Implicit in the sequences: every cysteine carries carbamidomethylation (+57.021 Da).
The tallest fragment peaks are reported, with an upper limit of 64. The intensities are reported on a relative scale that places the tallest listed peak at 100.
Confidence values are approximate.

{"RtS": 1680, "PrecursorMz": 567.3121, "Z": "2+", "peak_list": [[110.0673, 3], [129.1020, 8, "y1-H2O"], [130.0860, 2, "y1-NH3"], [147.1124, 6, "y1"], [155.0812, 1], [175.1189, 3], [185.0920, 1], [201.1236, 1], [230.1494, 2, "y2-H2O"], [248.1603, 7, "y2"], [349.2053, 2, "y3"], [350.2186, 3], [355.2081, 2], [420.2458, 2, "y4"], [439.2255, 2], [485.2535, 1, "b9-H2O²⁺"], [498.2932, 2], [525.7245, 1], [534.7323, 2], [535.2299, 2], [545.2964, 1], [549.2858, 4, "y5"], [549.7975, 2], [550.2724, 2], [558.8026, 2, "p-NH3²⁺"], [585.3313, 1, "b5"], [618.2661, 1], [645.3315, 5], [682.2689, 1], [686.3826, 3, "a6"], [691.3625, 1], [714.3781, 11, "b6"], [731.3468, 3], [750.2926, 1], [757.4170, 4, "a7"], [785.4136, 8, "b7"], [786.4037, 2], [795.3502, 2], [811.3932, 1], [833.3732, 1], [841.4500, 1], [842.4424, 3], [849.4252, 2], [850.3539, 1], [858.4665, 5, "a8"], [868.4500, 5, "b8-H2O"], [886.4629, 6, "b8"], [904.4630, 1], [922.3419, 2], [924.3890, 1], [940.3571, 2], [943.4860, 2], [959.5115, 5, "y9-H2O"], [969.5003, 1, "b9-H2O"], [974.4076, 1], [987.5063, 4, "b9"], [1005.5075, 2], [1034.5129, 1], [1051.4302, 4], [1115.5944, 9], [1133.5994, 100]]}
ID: RLVESEATTK (very strong)
Modifications: none
Elemental formula: C47H84N14O18
Explained intensity: 33%
Protein match: small monomeric GTPase (g.17842, A0A1B6GSF6)
Protein positions: 198-207
Precursor neutral mass: 1132.610 Da
Order not fixed by the main ion series: R1-S5

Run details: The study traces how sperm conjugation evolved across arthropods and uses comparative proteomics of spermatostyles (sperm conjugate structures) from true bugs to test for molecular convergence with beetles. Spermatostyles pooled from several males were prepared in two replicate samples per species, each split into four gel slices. Recorded for this sample: organism: Cuerna striata; material: spermatostyles (pooled from several males); extract: SDS-PAGE gel slice, in-gel tryptic digest; fraction: gel slice 4. Digest: trypsin. Instrument for these spectra: Orbitrap Fusion Lumos.